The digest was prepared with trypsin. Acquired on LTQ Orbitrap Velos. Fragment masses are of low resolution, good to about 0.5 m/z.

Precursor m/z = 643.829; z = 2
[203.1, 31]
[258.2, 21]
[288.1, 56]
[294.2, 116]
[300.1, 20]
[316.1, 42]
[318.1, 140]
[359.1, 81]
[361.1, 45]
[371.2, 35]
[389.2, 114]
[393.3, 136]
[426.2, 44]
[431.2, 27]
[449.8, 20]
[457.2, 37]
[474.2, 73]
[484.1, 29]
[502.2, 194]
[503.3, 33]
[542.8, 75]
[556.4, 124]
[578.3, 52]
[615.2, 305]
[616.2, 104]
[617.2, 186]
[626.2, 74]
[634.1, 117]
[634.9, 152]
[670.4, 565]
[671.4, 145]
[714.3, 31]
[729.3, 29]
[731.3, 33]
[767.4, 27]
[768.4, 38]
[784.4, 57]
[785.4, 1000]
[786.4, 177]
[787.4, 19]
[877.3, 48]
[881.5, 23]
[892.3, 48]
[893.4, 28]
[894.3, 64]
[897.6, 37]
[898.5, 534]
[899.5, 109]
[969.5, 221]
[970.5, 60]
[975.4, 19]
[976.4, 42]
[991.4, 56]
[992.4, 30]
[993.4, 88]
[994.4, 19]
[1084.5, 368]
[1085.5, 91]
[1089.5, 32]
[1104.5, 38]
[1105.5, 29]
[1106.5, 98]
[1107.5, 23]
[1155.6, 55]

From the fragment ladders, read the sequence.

The precursor ion (m/z 643.829, charge 2+) has a neutral mass of 1285.643 Da.

The y-ion series, read from the C-terminus, with a start of 19.018 (water plus a proton):
y2 294.2: +275.2 = possibly C(+57.02) + D, or F + K/Q, or K/Q + M(+15.99) (order not shown)
y3 393.3: +99.1 = V
y4 556.4: +163.1 = Y
y5 670.4: +114.0 = N
y6 785.4: +115.0 = D
y7 898.5: +113.1 = L/I
y8 969.5: +71.0 = A
y9 1084.5: +115.0 = D
y10 1155.6: +71.1 = A
Last y ion to MH+: 131.1 = M

Take a proton (1.007) as the start and read the b series from the N-terminus:
b2 203.1: +202.1 = possibly A + M, or D + S, or T + T (order not shown)
b3 318.1: +115.0 = D
b4 389.2: +71.1 = A
b5 502.2: +113.0 = L/I
b6 617.2: +115.0 = D
b7 731.3: +114.1 = N
b8 894.3: +163.0 = Y
b9 993.4: +99.1 = V
b10 1106.5: +113.1 = L/I
Delta (MH+ - H2O - last b): 162.1 = an open gap

These singly charged ions give only part of the sequence: MADALDNYVL<162.1>. Each L may be isoleucine.

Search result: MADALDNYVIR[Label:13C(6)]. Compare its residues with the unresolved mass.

- R[Label:13C(6)]: calculated 162.121, observed 162.1
Its calculated mass is 1285.643 Da, and the precursor gives 1285.643.

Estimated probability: 99%
Peak identities:
- 203.1: b2
- 294.2: y2
- 300.1: b3-H2O
- 318.1: b3
- 361.1: a4
- 371.2: b4-H2O
- 389.2: b4
- 393.3: y3
- 449.8: y7^2
- 474.2: a5
- 484.1: b5-H2O
- 502.2: b5
- 503.3: b5+i
- 542.8: y9^2
- 556.4: y4
- 578.3: y10^2
- 617.2: b6
- 634.9: parent-H2O^2
- 670.4: y5
- 671.4: y5+i
- 714.3: b7-NH3
- 731.3: b7
- 767.4: y6-H2O
- 768.4: y6-NH3
- 785.4: y6
- 786.4: y6+i
- 877.3: b8-NH3
- 881.5: y7-NH3
- 894.3: b8
- 898.5: y7
- 899.5: y7+i
- 969.5: y8
- 970.5: y8+i
- 975.4: b9-H2O
- 976.4: b9-NH3
- 993.4: b9
- 994.4: b9+i
- 1084.5: y9
- 1085.5: y9+i
- 1089.5: b10-NH3
- 1106.5: b10
- 1107.5: b10+i
- 1155.6: y10